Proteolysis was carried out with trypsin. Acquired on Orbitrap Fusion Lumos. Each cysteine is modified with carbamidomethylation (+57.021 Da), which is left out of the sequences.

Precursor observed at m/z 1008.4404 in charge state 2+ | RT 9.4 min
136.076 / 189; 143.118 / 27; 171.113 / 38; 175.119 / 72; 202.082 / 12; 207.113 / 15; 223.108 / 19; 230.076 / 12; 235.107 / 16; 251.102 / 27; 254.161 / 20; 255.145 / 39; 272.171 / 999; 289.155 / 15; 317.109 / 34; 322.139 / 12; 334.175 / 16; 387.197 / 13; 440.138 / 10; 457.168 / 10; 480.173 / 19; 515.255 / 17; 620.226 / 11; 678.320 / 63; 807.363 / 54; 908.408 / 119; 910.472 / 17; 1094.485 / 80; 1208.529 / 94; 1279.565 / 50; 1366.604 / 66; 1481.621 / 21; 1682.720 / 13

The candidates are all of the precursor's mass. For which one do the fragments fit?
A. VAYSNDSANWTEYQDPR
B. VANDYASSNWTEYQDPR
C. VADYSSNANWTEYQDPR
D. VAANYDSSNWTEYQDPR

A, sequence VAYSNDSANWTEYQDPR. Compare the matched b and y ions: 14 for A, 10 for B, 11 for C and 10 for D.

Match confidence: 99%
Fragment annotation: 136.076: Imm-Y, 143.118: a2, 171.113: b2, 175.119: y1, 202.082: int(SN), 207.113: int(AY-CO), 223.108: int(YS-CO), 230.076: int(ND), 235.107: int(AY), 251.102: int(YS), 254.161: y2-H2O, 255.145: y2-NH3, 272.171: y2, 317.109: int(SND), 322.139: int(AYS), 334.175: b3, 387.197: y3, 480.173: int(YSND), 515.255: y4, 678.320: y5, 807.363: y6, 908.408: y7, 1094.485: y8, 1208.529: y9, 1279.565: y10, 1366.604: y11, 1481.621: y12